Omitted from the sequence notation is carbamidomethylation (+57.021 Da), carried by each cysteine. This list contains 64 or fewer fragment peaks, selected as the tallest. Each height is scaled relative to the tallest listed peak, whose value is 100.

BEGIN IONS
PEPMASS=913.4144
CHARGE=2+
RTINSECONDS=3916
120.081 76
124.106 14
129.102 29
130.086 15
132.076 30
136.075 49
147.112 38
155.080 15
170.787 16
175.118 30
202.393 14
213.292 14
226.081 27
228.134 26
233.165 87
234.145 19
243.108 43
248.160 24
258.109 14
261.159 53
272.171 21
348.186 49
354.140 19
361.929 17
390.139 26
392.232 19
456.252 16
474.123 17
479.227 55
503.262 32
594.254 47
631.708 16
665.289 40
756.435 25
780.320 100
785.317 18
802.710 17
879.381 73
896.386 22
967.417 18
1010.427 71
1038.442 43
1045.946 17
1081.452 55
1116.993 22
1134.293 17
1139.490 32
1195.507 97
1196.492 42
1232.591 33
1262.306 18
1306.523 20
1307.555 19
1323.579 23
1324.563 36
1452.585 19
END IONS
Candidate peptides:
1) FLNQQNAMVDADMNSK (99%)
Molecular formula: C75H120N22O27S2
Precursor mass error: +0.4 ppm
Intensity explained: 59%
Bond coverage: 13 of 15
Source protein: Uncharacterized protein (Mp_3g15030, A0AAF6B0Y6)
Protein positions: 176-191
Measured neutral mass: 1824.814 Da
Ions assigned:
120.081: immonium F
129.102: y1-H2O+
130.086: y1-NH3+
147.112: y1+
228.134: int LN
233.165: a2+
234.145: y2+
243.108: int NQ
261.159: b2+
348.186: y3+
479.227: y4+
503.262: b4+
594.254: y5+
665.289: y6+
780.320: y7+
879.381: y8+
1010.427: y9+
1081.452: y10+
1195.507: y11+
1232.591: b11+
1306.523: y12-NH3+
1323.579: y12+

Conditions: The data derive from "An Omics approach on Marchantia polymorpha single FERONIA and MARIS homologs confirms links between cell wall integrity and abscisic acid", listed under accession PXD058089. Sample origin: Marchantia polymorpha. Recorded for this sample: run type: fraction series; material: thallus with rhizoids; pooled conditions: Tak-1, Tak-2, Mpfer-1, Mpmri-1; extract: strong cation exchange fractionation; fraction: SCX fraction 5. Digestion enzyme: trypsin. Fragmentation by HCD; spectra measured on Q Exactive Plus.